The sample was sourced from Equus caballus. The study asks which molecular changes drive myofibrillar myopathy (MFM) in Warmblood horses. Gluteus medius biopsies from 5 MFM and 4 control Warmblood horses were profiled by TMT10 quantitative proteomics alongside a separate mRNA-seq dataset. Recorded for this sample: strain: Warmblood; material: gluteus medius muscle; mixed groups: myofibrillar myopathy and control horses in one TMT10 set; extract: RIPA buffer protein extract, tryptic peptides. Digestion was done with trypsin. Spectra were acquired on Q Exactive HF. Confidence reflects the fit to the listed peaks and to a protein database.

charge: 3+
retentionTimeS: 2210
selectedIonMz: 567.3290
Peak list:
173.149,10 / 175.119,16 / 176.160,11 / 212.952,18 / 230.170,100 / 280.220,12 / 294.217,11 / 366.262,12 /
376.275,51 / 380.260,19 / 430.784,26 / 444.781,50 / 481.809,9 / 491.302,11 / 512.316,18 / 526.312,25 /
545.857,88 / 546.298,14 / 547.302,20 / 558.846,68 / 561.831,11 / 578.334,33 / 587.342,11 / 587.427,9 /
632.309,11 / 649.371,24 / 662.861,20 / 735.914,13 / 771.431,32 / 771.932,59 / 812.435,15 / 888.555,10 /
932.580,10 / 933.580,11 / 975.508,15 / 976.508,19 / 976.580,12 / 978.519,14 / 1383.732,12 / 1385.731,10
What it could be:
* [+229.1629]-K[+229.1629]ATEYASDK[+229.1629] [99%]
Modified residues: a TMT 6/10/11-plex tag on the N-terminus, a TMT 6/10/11-plex tag on K1 and a TMT 6/10/11-plex tag on K9 | Theoretical neutral mass: 1698.9761 Da | Error: -6.4 ppm | Bond coverage: 7 of 8 | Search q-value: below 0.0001 | Protein match: Nebulin (NEB, F6U1P4) | Location: 2190-2198 | Taxon: Equus caballus | Order taken from the database: A2-T3
Explained peaks:
mz,ion
376.275,y1
491.302,y2
578.334,y3
649.371,y4
812.435,y5
587.427,b1
294.217,b1(2+)
380.260,b3(2+)
888.555,b4
444.781,b4(2+)
526.312,b5(2+)
561.831,b6(2+)
662.861,b8(2+)
230.170,tag ion